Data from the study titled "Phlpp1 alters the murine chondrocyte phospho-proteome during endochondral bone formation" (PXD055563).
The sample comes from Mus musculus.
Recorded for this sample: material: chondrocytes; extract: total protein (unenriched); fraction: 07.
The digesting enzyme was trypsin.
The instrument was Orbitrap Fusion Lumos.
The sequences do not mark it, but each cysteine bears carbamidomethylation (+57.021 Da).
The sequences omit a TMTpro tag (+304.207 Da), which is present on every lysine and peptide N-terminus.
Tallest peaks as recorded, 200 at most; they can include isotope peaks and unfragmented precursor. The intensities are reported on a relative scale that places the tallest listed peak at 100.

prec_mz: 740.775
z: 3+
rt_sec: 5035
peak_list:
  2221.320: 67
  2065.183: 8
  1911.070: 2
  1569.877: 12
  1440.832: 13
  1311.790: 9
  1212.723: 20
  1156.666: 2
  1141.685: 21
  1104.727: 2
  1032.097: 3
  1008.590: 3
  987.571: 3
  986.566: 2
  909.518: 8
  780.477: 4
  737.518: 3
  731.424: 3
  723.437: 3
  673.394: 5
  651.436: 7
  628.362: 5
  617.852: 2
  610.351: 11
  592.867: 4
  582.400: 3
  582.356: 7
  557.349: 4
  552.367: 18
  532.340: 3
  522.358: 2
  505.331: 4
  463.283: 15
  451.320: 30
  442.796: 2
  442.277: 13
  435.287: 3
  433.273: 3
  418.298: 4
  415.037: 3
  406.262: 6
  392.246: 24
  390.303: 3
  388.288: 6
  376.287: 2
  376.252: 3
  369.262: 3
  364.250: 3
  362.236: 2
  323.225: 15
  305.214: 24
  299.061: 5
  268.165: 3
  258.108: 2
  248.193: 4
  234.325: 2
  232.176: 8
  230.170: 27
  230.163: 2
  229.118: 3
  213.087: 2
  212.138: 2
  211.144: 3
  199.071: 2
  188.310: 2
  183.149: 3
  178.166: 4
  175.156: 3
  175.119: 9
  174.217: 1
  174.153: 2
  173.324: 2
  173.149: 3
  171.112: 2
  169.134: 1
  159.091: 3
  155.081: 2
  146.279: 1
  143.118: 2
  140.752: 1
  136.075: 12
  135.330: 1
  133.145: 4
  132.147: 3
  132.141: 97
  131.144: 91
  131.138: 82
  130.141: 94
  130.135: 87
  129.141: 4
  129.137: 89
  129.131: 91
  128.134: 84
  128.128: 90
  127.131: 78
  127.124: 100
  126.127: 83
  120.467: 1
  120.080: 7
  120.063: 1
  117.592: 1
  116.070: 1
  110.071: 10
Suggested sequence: KFQEAVEEVTK
Conf.: very high
Modified residues: only the fixed ones
Chemical formula: C82[13C]21H169N17[15N]6O29
Explained intensity: 77%
Bonds covered: 9 of 10
Source protein: Endoplasmic reticulum mannosyl-oligosaccharide 1,2-alpha-mannosidase (Man1b1, A2AJ15)
Organism: Mus musculus
Residues whose order the peaks leave open: Q3-E4
Identified fragments: 120.080 is immonium F, 126.127 is reporter, 127.124 is reporter, 127.131 is reporter, 128.128 is reporter, 128.134 is reporter, 129.131 is reporter, 129.137 is reporter, 129.141 is reporter, 130.135 is reporter, 130.141 is reporter, 131.138 is reporter, 131.144 is reporter, 132.141 is reporter, 132.147 is reporter, 133.145 is reporter, 305.214 is whole tag, 369.262 is b1²⁺, 442.796 is b2²⁺, 451.320 is y1, 552.367 is y2, 651.436 is y3, 737.518 is b1, 780.477 is y4, 909.518 is y5, 1008.590 is y6, 1141.685 is b4, 1212.723 is b5, 1311.790 is b6, 1440.832 is b7, 1569.877 is b8